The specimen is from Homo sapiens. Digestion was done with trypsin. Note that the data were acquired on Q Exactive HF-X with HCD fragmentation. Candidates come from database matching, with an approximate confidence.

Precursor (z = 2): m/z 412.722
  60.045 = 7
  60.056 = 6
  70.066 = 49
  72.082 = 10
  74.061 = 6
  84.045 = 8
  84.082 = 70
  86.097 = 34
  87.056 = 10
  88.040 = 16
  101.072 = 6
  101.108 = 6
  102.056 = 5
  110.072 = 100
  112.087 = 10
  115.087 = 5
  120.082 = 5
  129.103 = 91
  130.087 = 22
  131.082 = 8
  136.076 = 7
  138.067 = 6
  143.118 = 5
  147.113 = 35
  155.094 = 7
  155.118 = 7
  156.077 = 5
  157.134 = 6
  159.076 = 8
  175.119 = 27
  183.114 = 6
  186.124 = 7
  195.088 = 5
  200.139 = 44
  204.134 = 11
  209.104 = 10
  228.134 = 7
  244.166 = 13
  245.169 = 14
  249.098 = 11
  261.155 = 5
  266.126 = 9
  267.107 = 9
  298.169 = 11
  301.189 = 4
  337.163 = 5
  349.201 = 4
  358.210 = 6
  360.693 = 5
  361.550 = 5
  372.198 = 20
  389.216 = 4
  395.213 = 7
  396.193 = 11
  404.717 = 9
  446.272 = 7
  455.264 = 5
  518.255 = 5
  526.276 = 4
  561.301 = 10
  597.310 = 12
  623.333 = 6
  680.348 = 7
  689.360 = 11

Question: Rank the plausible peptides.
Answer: NIAHQNK, high

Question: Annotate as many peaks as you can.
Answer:
84.045	immonium Q-NH3
84.082	immonium K-NH3
86.097	immonium L/I
87.056	a1
101.072	immonium Q
101.108	immonium K
110.072	immonium H
129.103	y1-H2O
130.087	y1-NH3
147.113	y1
200.139	a2
228.134	b2
261.155	y2
337.163	int(AHQ)
389.216	y3
526.276	y4
597.310	y5

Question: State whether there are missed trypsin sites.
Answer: No.